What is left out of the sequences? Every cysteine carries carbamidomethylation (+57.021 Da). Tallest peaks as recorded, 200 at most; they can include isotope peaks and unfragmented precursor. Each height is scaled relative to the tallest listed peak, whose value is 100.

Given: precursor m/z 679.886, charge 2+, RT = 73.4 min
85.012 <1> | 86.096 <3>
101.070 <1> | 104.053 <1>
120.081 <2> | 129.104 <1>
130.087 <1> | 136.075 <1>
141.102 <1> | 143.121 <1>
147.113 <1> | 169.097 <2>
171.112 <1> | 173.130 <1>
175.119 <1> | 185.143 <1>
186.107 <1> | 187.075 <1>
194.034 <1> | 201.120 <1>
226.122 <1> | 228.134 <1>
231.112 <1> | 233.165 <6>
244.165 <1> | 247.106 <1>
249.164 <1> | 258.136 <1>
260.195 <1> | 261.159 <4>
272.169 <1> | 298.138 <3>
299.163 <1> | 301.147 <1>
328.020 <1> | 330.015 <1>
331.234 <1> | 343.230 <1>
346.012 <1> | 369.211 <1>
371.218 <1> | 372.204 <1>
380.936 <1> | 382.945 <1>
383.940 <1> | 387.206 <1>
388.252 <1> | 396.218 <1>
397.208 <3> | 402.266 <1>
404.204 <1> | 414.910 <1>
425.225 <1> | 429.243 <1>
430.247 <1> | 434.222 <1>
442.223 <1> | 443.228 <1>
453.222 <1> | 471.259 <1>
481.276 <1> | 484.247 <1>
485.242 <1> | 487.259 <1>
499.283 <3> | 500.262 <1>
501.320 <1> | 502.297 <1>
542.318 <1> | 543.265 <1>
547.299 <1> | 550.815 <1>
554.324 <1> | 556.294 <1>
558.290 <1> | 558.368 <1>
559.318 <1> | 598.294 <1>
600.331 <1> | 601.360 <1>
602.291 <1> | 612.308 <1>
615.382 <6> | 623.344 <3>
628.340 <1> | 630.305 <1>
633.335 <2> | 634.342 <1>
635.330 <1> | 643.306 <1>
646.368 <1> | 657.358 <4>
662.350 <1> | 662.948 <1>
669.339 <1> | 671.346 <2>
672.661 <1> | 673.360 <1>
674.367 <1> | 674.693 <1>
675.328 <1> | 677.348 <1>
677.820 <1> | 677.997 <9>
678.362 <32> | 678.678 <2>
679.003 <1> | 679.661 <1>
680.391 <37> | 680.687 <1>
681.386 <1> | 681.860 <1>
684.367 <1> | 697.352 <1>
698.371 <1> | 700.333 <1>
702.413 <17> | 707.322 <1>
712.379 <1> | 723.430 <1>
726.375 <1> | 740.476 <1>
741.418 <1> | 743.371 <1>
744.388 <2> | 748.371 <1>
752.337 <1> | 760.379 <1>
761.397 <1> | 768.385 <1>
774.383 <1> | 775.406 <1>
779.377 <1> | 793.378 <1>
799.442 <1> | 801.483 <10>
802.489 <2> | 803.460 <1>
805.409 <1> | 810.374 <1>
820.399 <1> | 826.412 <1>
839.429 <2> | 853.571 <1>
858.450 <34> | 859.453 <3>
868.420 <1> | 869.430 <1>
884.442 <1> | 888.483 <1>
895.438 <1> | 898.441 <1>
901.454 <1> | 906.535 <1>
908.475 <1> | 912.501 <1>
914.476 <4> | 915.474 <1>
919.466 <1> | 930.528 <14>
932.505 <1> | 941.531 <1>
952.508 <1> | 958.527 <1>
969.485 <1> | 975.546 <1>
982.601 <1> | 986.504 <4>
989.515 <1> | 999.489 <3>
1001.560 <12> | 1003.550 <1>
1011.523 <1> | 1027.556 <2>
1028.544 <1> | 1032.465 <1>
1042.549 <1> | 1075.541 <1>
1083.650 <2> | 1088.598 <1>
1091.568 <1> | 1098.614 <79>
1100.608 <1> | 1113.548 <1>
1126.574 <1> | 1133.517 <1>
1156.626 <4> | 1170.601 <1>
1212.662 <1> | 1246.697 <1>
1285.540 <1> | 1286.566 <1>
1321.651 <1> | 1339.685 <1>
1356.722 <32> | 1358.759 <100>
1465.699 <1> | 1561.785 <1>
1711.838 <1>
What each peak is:
- 1358.759: p
- 1098.614: y12
- 702.413: y8
- 930.528: y10
- 1001.560: y11
- 801.483: y9
- 615.382: y7
- 233.165: a2
- 261.159: b2
- 657.358: b6
- 86.096: imm. L/I
- 397.208: internal PAEV
- 298.138: internal PAE
- 623.344: y13^2+
- 169.097: internal PA
- 744.388: b7
- 120.081: imm. F
- 802.489: y9 iso1
- 558.290: b5
- 141.102: internal PA-28
- 1212.662: b13
- 171.112: internal VA
- 147.113: y1
- 331.234: y3
- 402.266: y4
- 1028.544: b11
- 726.375: b7-18
- 130.087: y1-17
- 260.195: y2
- 228.134: internal GVA
Proposed peptide: LFPAEVSGGVAAIK (confident)
Formula: C63H103N15O18
Calculated monoisotopic mass: 1357.7606 Da
Share of listed intensity explained: 51%
Cleavages seen: 11 of 13
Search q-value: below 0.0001
Measured neutral mass: 1357.757 Da
Another precursor seems to contribute: SIGLQPDVLVCR, charge 2, m/z 678.87; its peaks: y1 175.119, b5 499.283, y4 547.299, y5 646.368, y6 761.397, y7 858.450, y8 986.504

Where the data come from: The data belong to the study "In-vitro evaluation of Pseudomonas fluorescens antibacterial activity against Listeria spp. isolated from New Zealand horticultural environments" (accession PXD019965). Origin (species): Pseudomonas fluorescens. Cultures grown 24 h in BHI broth, pelleted; whole-cell lysates urea-denatured, cysteines alkylated with iodoacetamide, trypsin digested; nanoLC-MS/MS on TripleTOF 6600 with information-dependent acquisition, ProteinPilot search against UniProt P. fluorescens. Conditions of this sample: material: cells; medium: BHI broth; time: 24 h growth; extract: whole-cell lysate, tryptic digest. Enzyme used for proteolysis: trypsin. The instrument in this experiment was TripleTOF 6600.